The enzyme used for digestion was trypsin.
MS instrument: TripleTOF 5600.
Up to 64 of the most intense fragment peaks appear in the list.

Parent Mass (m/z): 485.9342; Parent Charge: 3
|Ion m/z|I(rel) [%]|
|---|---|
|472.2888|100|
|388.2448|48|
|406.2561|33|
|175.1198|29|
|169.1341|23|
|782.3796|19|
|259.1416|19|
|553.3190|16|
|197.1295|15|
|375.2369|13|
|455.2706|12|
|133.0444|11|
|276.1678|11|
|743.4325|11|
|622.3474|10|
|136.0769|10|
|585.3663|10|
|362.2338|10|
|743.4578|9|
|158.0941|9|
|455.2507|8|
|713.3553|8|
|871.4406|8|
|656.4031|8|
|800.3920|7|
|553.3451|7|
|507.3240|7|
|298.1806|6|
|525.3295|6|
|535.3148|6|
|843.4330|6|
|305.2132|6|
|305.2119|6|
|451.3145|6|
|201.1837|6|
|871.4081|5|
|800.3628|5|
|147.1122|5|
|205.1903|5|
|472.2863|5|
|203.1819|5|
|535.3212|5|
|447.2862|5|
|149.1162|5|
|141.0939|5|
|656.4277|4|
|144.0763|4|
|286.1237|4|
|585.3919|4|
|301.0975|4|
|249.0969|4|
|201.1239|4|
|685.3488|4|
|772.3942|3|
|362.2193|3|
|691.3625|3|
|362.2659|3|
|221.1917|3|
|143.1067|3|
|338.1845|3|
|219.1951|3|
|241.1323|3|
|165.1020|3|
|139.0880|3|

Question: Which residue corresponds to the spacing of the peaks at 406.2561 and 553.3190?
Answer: The observed gap, 147.0629, agrees with the residue mass of phenylalanine (F), 147.0684.

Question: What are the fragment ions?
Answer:
175.1198	y1 +R
276.1678	y2 +T
375.2369	y3 +V
472.2888	y4 +P
585.3663	y5 +I
656.4031	y6 +A
743.4325	y7 +S
406.2561	b1 +(itraq8)-T
553.3190	b2 +F
713.3553	b3 +C(cam)
800.3920	b4 +S
871.4406	b5 +A
158.0941	y1-17
259.1416	y2-17
535.3212	b2-18
782.3796	b4-18
525.3295	a2
772.3942	a4
843.4330	a5
169.1341	internal-PV-28
197.1295	internal-PV
201.1239	internal-VT
133.0444	immonium C(cam)
305.2119	intact tag

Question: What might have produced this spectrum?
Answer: (itraq8)-TFC(cam)SAIPVTR (confidence 99%)

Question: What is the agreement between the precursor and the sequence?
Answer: m/z (calc) = 485.9359; error = -3.5 ppm.

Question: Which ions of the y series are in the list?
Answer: y1, y2, y3, y4, y5, y6 and y7.

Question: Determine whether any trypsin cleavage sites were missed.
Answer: Missed sites: 0.

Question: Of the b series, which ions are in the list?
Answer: b1, b2, b3, b4 and b5.